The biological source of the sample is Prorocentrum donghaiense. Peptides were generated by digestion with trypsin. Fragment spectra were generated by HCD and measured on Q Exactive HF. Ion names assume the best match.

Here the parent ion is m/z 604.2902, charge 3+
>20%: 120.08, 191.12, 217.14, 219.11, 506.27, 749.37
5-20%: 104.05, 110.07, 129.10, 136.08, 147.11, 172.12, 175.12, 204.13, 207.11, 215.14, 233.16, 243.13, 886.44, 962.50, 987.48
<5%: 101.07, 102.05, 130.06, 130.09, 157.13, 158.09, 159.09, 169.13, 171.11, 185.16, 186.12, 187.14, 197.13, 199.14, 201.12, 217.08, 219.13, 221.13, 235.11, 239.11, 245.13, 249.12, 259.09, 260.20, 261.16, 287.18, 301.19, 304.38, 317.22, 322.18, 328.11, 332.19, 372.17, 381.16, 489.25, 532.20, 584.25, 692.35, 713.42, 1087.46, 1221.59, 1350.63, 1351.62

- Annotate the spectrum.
  175.12: y1 +R; 322.18: y2 +F; 506.27: y4 +PS; 692.35: y5 +W; 749.37: y6 +G; 886.44: y7 +H; 987.48: y8 +T; 1221.59: y10 +SF; 1350.63: y11 +E; 219.11: b2 +AF; 332.19: b3 +L; 158.09: y1-NH3; 489.25: y4-NH3; 191.12: a2; 207.11: int(SF-CO); 215.14: int(LE-CO); 217.08: int(ES); 221.13: int(FT-CO); 233.16: int(FL-CO); 235.11: int(SF); 239.11: int(TH); 243.13: int(LE); 249.12: int(FT); 259.09: int(EE); 261.16: int(FL); 372.17: int(LEE); 381.16: int(HGW); 102.05: Imm-E; 110.07: Imm-H; 120.08: Imm-F; 159.09: Imm-W

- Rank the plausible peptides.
  - AFLEESFTHGWPSFR, near certain

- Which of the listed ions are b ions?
  b2 and b3.

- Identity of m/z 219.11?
  m/z 219.11: b2, the first 2 residues (AF), charge 1+.

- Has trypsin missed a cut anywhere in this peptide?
  No.

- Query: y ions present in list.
  y1, y2, y4, y5, y6, y7, y8, y10 and y11.